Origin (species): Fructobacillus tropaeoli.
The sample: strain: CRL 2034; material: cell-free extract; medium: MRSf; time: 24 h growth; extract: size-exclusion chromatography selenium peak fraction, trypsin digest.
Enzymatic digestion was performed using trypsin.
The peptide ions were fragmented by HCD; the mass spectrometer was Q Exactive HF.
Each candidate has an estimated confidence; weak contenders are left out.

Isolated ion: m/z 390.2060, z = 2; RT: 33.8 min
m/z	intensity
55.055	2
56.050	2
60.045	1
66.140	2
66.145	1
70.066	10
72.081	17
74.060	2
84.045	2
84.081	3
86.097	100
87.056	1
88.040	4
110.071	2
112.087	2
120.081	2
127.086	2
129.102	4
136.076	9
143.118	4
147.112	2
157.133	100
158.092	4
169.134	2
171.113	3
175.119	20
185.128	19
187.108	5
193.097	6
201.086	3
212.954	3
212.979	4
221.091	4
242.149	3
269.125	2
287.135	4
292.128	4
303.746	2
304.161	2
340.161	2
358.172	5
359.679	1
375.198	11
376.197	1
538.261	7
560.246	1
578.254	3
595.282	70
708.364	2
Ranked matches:
1) ALGYAER - secure, 99%
PTMs: none
Precursor mass error: +0.1 ppm
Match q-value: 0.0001
Residues whose order the peaks leave open: none
Interpreted peaks: {"84.05": "imm E-H2O", "86.10": "imm L/I", "112.09": "imm R-NH3", "136.08": "imm Y", "143.12": "internal-LG-CO", "157.13": "a2", "158.09": "y1-NH3", "171.11": "internal-LG", "175.12": "y1", "185.13": "b2", "193.10": "internal-GY-CO", "201.09": "internal-AE", "221.09": "internal-GY", "242.15": "b3", "287.14": "y2-NH3", "292.13": "internal-GYA", "304.16": "y2", "358.17": "y3-NH3", "375.20": "y3", "538.26": "y4", "578.25": "y5-NH3", "595.28": "y5", "708.36": "y6"}